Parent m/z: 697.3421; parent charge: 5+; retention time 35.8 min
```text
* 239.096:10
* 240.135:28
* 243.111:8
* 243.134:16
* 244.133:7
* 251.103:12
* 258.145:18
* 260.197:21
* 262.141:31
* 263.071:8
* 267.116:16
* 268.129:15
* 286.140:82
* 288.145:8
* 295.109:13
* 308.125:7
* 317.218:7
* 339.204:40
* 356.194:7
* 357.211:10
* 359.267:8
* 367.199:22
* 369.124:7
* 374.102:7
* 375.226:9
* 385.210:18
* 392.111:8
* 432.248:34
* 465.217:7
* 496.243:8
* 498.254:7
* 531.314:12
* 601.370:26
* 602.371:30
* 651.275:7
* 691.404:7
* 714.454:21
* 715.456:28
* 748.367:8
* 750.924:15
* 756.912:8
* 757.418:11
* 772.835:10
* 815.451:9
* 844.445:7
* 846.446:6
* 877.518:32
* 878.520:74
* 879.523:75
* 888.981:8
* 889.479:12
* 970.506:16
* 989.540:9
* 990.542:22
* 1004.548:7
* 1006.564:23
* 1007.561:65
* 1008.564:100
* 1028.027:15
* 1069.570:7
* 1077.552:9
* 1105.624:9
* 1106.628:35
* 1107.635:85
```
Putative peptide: LEDM[Oxidation]VKDSEEHVDYFETQLRTIEQVGLDK
Match probability: 90%
PTMs: oxidation on M4 | Theoretical neutral mass: 3481.6559 Da | Matched intensity: 16% | Bond coverage: 11 of 28 | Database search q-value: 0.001 | Protein match: Bacterioferritin (bfrA, A0A0K2G9N6) | Residues: 120-148 | Taxon: Nitrospira moscoviensis | Neutral mass: 3481.674 Da | Residues whose order the peaks leave open: L1-E2, D3-H11, T17-Q24, D28-K29
Interpreted peaks: 262.141 y(2), 375.226 y(3), 432.248 y(4), 531.314 y(5), 750.924 y(13)^2+, 815.451 y(14)^2+, 888.981 y(15)^2+, 970.506 y(16)^2+, 1028.027 y(17)^2+, 1077.552 y(18)^2+, 243.134 b(2), 244.133 y(2)-H2O, 357.211 y(3)-H2O, 691.404 y(12)-H2O^2+, 889.479 y(15)^2+ isotope
Likely also present: EGVVEYLNQVLK, 2+, precursor 695.89. Ions: 260.197 y(2), 286.140 b(3), 359.267 y(3), 385.210 b(4), 601.370 y(5), 714.454 y(6), 877.518 y(7), 1006.564 y(8), 1105.624 y(9)

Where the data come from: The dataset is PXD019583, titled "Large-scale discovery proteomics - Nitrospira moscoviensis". The sample was prepared from Nitrospira moscoviensis. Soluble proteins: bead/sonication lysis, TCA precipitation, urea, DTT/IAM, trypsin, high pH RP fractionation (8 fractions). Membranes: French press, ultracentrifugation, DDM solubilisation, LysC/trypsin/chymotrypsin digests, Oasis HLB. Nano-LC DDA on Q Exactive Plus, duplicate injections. Cleaved with trypsin.